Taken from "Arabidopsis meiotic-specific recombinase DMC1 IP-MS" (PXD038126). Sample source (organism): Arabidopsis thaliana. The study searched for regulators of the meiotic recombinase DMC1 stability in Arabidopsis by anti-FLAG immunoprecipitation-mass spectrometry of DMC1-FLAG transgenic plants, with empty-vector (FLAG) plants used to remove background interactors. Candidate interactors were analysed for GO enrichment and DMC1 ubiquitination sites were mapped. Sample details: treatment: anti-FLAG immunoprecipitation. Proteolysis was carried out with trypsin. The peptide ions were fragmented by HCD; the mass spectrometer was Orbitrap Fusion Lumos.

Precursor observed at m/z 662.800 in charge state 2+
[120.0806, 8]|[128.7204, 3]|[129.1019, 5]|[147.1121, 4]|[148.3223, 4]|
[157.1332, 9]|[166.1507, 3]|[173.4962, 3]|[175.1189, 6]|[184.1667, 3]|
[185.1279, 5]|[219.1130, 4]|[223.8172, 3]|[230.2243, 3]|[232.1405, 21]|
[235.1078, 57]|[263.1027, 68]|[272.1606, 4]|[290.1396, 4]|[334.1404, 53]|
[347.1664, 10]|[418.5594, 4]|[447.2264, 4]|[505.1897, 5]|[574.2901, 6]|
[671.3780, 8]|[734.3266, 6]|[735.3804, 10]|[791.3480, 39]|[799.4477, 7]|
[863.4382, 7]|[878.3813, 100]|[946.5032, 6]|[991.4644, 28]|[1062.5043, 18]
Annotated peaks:
| m/z | ion |
|---|---|
| 120.0806 | imm. F |
| 157.1332 | int(AL-CO) |
| 175.1189 | y1+ |
| 185.1279 | int(AL) |
| 219.1130 | int(FA) |
| 232.1405 | y2+ |
| 235.1078 | a2+ |
| 263.1027 | b2+ |
| 272.1606 | int(ALS) |
| 334.1404 | b3+ |
| 347.1664 | y3+ |
| 447.2264 | b4+ |
| 574.2901 | y5+ |
| 734.3266 | y6+ |
| 791.3480 | y7+ |
| 878.3813 | y8+ |
| 991.4644 | y9+ |
| 1062.5043 | y10+ |
Top hit: DFALSGC(+57.02)NIDGR, almost certain, 99%
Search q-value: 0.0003; Measured neutral mass: 1323.585 Da; Order not fixed by the main ion series: D1-F2, N8-I9